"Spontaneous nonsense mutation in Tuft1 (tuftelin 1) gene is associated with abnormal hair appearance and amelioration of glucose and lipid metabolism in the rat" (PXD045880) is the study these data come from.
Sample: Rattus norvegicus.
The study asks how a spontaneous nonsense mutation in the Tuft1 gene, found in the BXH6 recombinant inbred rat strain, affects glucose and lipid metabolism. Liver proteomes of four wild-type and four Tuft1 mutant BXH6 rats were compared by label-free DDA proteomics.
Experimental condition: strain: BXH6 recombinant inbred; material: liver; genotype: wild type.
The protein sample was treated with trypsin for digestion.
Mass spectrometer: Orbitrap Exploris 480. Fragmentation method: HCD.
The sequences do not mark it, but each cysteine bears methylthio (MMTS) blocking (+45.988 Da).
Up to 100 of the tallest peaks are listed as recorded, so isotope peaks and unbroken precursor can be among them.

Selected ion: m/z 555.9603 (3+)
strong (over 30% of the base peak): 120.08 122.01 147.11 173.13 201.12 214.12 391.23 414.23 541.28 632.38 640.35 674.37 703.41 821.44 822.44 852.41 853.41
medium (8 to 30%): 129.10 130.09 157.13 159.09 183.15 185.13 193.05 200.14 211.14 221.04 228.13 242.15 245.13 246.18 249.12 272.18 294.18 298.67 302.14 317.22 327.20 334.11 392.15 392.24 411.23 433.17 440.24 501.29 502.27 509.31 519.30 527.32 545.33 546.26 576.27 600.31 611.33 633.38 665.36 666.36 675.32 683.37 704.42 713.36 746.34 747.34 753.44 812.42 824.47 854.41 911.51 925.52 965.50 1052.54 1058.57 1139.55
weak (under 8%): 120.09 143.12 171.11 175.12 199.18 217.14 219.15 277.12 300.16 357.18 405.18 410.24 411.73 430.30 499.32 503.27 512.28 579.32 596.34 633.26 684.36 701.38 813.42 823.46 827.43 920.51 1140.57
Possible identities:
1. TVVNISSLCALQPFK (very strong, 99%)
Modified residues: only the fixed ones | Monoisotopic mass: 1664.8630 Da | Error: -2.3 ppm | Matched intensity: 54% | Bond coverage: 12 of 14 | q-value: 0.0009
What each peak is:
| m/z | ion |
|---|---|
| 391.23 | y3 |
| 173.13 | a2 |
| 120.08 | immonium F |
| 852.41 | y7 |
| 703.41 | y6 |
| 201.12 | b2 |
| 214.12 | internal VN |
| 632.38 | y5 |
| 147.11 | y1 |
| 853.41 | y7 M+1 |
| 414.23 | b4 |
| 502.27 | y4-NH3 |
| 527.32 | b5 |
| 392.24 | y3 M+1 |
| 704.42 | y6 M+1 |
| 129.10 | y1-H2O |
| 1139.55 | y10 |
| 1052.54 | y9 |
| 501.29 | y4-H2O |
| 683.37 | b7-H2O |
| 519.30 | y4 |
| 200.14 | internal NI-CO |
| 228.13 | internal NI |
| 633.38 | y5 M+1 |
| 294.18 | y2 |
| 854.41 | y7 M+2 |
| 509.31 | b5-H2O |
| 193.05 | internal CA-CO |
| 965.50 | y8 |
| 130.09 | y1-NH3 |
| 245.13 | internal PF |
| 221.04 | internal CA |
| 185.13 | internal AL |
| 157.13 | internal AL-CO |
| 327.20 | internal VNI |
| 242.15 | internal LQ |
| 596.34 | b6-H2O |
| 503.27 | y4-NH3 M+1 |
| 217.14 | internal PF-CO |
| 701.38 | b7 |
| 684.36 | b7-NH3 |
| 499.32 | a5 |